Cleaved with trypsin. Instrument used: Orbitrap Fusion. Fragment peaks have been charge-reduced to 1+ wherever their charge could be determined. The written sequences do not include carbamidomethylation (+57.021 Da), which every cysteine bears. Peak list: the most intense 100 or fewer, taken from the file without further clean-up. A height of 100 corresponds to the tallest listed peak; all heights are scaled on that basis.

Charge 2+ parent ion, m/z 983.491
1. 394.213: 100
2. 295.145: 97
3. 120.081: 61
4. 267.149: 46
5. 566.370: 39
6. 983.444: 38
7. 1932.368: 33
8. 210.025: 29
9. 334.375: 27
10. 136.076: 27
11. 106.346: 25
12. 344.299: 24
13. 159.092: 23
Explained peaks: b2 at 295.145 | b3 at 394.213 | a2 at 267.149 | immonium F at 120.081 | immonium Y at 136.076
Peptide call: FFVRYAGM(+15.99)TPSAYRQR, 0.60